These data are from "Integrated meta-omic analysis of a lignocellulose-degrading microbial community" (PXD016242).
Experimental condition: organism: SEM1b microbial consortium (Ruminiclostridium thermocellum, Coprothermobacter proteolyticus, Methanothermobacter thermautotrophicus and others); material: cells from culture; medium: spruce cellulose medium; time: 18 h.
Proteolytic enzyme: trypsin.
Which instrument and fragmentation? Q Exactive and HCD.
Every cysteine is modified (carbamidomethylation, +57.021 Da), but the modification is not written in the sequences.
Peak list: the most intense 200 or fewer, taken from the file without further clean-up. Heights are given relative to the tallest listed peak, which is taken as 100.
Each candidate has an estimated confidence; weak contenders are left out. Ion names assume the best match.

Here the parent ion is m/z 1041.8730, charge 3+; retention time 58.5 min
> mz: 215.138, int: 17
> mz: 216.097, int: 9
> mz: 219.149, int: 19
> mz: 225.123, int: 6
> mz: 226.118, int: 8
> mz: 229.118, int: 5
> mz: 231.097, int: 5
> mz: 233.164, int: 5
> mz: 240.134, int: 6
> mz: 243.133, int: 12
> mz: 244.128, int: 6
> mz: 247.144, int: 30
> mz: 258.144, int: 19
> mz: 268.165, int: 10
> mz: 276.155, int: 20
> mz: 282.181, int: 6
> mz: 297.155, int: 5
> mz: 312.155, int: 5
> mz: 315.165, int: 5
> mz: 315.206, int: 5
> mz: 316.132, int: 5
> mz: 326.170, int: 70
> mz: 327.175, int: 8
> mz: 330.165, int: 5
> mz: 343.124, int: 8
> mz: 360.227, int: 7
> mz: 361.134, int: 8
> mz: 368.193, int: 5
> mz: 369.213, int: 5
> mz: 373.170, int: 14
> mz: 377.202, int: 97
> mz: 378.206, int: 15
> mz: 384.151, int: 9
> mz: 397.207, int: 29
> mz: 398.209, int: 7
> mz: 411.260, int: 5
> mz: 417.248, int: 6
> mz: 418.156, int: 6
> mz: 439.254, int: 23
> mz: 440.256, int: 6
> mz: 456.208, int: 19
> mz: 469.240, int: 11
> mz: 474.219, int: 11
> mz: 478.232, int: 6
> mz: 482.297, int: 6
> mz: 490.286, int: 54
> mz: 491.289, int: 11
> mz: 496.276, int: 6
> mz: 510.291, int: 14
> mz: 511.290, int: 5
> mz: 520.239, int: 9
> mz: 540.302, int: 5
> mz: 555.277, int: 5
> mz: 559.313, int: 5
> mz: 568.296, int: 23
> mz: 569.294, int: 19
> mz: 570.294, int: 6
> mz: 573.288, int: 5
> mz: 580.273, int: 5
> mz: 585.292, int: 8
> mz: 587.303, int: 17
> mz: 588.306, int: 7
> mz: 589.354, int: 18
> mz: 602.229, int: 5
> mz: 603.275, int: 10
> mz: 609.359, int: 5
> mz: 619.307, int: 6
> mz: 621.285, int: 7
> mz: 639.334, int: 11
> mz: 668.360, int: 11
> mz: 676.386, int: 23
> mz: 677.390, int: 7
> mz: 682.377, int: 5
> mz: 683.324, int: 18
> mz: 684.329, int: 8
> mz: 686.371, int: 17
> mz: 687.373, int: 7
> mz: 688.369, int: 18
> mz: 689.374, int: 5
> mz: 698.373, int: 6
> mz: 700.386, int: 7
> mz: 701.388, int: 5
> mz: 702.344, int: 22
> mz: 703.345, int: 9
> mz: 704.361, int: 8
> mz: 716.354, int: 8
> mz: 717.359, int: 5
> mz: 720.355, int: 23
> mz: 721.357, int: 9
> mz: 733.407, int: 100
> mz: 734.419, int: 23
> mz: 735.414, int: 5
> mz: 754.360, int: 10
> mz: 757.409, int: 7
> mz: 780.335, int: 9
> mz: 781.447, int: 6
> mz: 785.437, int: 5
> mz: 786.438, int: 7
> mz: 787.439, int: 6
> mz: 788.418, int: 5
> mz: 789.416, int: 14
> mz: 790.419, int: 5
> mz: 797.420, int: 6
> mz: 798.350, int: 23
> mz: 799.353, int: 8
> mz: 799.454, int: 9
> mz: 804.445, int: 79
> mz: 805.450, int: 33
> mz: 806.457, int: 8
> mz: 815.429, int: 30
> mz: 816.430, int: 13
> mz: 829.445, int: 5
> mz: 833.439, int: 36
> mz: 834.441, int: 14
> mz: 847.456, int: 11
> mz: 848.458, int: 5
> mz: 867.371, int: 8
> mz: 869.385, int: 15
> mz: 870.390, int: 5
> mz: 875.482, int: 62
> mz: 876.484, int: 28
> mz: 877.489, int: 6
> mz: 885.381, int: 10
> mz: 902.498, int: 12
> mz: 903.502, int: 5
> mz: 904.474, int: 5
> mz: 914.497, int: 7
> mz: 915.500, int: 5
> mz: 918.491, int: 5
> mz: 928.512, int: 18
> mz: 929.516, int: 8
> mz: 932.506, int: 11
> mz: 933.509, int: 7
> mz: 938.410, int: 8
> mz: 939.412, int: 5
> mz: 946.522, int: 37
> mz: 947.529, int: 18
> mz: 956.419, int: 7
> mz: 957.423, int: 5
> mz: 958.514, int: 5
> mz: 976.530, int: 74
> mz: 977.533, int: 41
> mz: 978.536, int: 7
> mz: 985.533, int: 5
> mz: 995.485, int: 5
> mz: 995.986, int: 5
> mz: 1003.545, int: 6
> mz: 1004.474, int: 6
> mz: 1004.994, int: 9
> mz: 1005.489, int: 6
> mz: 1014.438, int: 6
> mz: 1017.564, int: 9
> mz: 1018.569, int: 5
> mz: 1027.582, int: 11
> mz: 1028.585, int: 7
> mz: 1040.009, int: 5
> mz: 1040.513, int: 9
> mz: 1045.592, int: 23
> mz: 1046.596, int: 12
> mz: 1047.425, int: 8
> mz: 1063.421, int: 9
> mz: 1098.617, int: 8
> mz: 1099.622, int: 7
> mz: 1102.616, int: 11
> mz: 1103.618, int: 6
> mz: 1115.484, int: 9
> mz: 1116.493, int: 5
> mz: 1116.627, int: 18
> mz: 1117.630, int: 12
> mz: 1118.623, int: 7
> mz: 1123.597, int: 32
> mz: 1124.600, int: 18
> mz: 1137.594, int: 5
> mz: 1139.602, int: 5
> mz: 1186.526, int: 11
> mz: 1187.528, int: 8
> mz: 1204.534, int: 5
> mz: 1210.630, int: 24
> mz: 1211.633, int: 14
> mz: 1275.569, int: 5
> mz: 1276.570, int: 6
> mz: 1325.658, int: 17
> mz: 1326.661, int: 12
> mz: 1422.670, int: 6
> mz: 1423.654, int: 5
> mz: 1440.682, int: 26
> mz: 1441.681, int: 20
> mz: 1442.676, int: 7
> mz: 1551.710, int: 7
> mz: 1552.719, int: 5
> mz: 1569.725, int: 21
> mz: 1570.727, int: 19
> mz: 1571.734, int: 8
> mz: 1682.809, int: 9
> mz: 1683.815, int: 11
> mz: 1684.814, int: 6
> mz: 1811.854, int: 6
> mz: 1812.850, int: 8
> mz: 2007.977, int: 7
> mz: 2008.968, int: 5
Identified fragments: 276.155 [y2 +EK], 377.202 [y3 +T], 490.286 [y4 +I], 589.354 [y5 +V], 676.386 [y6 +S], 733.407 [y7 +G], 804.445 [y8 +A], 875.482 [y9 +A], 976.530 [y10 +T], 1123.597 [y11 +F], 1210.630 [y12 +S], 1325.658 [y13 +D], 1440.682 [y14 +D], 1569.725 [y15 +E], 1682.809 [y16 +L], 1811.854 [y17 +E], 2007.977 [y19 +PV], 1040.009 [y20++ +A], 247.144 [b2 +VF], 360.227 [b3 +I], 417.248 [b4 +G], 619.307 [b6 +SD], 720.355 [b7 +T], 833.439 [b8 +I], 946.522 [b9 +L], 1045.592 [b10 +V], 1116.627 [b11 +A], 258.144 [y2-H2O], 786.438 [y8-H2O], 958.514 [y10-H2O], 1422.670 [y14-H2O], 1423.654 [y14-NH3], 1551.710 [y15-H2O], 995.485 [y19-H2O++], 702.344 [b7-H2O], 815.429 [b8-H2O], 928.512 [b9-H2O], 1027.582 [b10-H2O], 1098.617 [b11-H2O], 219.149 [a2], 215.138 [int. TI], 216.097 [int. AGS], 225.123 [int. EL-H2O], 226.118 [int. TAA-H2O], 229.118 [int. VE], 231.097 [int. TE], 243.133 [int. EL], 244.128 [int. TAA], 268.165 [int. VAP], 312.155 [int. DTI-H2O], 315.165 [int. AGSV], 326.170 [int. PVE], 330.165 [int. DTI], 361.134 [int. GSDT], 373.170 [int. IGSD], 397.207 [int. APVE], 439.254 [int. PVEL], 568.296 [int. PVELE], 683.324 [int. PVELED], 327.175 [int. PVE iso1], 378.206 [y3 iso1], 398.209 [int. APVE iso1], 440.256 [int. PVEL iso1], 491.289 [y4 iso1], 677.390 [y6 iso1], 684.329 [int. PVELED iso1], 703.345 [b7-H2O iso1], 721.357 [b7 iso1], 787.439 [y8-H2O iso1], 805.450 [y8 iso1], 806.457 [y8 iso2], 816.430 [b8-H2O iso1], 834.441 [b8 iso1], 876.484 [y9 iso1], 877.489 [y9 iso2], 929.516 [b9-H2O iso1], 947.529 [b9 iso1], 977.533 [y10 iso1], 978.536 [y10 iso2], 995.986 [y19-H2O++ iso1], 1028.585 [b10-H2O iso1], 1040.513 [y20++ iso1], 1046.596 [b10 iso1], 1099.622 [b11-H2O iso1], 1117.630 [b11 iso1], 1124.600 [y11 iso1], 1211.633 [y12 iso1], 1326.661 [y13 iso1], 1441.681 [y14 iso1], 1442.676 [y14 iso2], 1552.719 [y15-H2O iso1], 1570.727 [y15 iso1], 1571.734 [y15 iso2], 1683.815 [y16 iso1], 1684.814 [y16 iso2], 1812.850 [y17 iso1], 2008.968 [y19 iso1]
First choice: VFIGSDTILVAPVELEDDSFTAAGSVITEK 99%
Chemical formula: C140H223N31O49; Calculated monoisotopic mass: 3122.5911 Da; Precursor mass error: +1.9 ppm; Explained intensity: 69%; From protein: Bifunctional protein GlmU (glmU, B5Y8K8); Residues: 389-418; Taxon: Coprothermobacter proteolyticus; Order not shown by the fragments: V1-F2, S5-D6, P12-V13, E29-K30